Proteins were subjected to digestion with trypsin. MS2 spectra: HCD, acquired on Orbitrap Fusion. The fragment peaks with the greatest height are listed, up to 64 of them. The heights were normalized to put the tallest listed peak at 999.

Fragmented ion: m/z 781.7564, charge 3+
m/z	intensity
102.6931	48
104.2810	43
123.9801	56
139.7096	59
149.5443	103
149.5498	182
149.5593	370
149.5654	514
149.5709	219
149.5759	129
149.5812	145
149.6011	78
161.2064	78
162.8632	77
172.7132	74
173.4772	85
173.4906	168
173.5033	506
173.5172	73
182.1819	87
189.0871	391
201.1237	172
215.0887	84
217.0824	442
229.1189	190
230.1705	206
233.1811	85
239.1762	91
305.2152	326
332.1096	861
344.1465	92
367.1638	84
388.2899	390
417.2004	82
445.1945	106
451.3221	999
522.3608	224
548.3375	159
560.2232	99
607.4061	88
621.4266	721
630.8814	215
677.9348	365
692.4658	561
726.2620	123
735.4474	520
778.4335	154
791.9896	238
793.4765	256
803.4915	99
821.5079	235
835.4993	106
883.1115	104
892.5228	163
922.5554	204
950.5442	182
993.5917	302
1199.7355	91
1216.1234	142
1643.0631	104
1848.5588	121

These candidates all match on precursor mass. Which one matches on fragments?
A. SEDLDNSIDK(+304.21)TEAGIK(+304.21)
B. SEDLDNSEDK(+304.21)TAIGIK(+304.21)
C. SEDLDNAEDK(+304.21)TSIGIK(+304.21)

Result: A, SEDLDNSIDK(+304.21)TEAGIK(+304.21).

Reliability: very strong, 99%
Peak annotations:
451.3221 y1
332.1096 b3
621.4266 y3
692.4658 y4
735.4474 y8 2+
217.0824 b2
189.0871 a2
677.9348 y7 2+
305.2152 whole tag
791.9896 y9 2+
821.5079 y5
922.5554 y6
229.1189 internal DL
201.1237 internal SI
892.5228 y11 2+
548.3375 internal DK(+304.21)
778.4335 internal DK(+304.21)TE
835.4993 y10 2+
445.1945 b4
560.2232 b5
803.4915 y5-H2O
344.1465 internal DLD
417.2004 a4